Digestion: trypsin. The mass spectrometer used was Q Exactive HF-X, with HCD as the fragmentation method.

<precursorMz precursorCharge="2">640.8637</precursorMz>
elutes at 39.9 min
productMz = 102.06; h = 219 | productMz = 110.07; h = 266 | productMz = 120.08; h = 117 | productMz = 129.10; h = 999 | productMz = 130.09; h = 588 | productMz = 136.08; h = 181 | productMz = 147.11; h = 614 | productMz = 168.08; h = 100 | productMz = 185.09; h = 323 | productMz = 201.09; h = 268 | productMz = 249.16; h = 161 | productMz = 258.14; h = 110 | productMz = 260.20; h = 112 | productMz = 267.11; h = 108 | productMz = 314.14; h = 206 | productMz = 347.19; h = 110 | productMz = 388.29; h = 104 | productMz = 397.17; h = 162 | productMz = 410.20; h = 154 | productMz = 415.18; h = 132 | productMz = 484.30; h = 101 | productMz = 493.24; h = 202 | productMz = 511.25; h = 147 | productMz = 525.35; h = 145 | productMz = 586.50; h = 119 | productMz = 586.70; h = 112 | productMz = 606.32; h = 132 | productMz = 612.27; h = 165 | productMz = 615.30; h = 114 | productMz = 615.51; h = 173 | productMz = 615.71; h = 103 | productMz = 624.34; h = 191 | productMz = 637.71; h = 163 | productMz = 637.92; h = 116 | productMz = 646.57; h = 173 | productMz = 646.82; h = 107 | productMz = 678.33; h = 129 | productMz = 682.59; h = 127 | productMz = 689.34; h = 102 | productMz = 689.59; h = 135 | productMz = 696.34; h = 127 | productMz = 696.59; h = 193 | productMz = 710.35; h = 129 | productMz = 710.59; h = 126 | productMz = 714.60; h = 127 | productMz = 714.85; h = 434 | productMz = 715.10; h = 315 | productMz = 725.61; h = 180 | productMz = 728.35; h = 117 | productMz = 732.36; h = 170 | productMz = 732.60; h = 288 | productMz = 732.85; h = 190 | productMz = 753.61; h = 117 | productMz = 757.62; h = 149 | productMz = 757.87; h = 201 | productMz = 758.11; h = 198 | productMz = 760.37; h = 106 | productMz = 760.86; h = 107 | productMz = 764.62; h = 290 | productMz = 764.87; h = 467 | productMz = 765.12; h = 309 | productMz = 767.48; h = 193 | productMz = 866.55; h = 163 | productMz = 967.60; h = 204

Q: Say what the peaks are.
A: {"y1+ +K": 147.11, "y2+ +L": 260.20, "y3+ +K": 388.29, "y4+ +H": 525.35, "y6+ +EL": 767.48, "y7+ +V": 866.55, "y8+ +T": 967.60, "y8++": 484.30, "b2+ +(+42.01)-AA": 185.09, "b3+ +E": 314.14, "b4+ +T": 415.18, "y1-H2O+": 129.10, "y1-NH3+": 130.09, "b4-H2O+": 397.17, "imm E": 102.06, "imm H": 110.07}

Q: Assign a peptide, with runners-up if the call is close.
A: (+42.01)-AAETVELHKLK (0.99)